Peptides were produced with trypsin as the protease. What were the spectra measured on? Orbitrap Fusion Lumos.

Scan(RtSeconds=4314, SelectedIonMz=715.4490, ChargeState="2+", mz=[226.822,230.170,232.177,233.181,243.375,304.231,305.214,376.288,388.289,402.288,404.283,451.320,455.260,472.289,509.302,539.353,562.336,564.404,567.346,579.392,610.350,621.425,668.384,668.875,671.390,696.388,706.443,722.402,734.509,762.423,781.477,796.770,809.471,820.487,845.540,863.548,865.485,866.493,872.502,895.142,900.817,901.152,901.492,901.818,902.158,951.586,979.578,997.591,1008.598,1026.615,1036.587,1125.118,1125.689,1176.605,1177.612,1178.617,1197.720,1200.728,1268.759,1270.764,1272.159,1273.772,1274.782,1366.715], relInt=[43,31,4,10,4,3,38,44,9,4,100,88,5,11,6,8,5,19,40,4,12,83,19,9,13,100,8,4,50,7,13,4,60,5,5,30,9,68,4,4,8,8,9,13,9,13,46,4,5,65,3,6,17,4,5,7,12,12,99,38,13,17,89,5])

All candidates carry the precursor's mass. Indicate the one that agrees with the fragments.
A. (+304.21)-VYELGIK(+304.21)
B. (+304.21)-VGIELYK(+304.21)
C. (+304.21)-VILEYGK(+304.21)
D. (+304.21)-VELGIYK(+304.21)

The answer is A, (+304.21)-VYELGIK(+304.21).

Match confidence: 0.99
Interpreted peaks: 305.214 -> whole tag | 376.288 -> a1 | 404.283 -> b1 | 451.320 -> y1 | 539.353 -> a2 | 564.404 -> y2 | 567.346 -> b2 | 621.425 -> y3 | 696.388 -> b3 | 706.443 -> prec-H2O 2+ | 734.509 -> y4 | 781.477 -> a4 | 809.471 -> b4 | 845.540 -> y5-H2O | 863.548 -> y5 | 866.493 -> b5 | 951.586 -> a6 | 979.578 -> b6 | 1008.598 -> y6-H2O | 1026.615 -> y6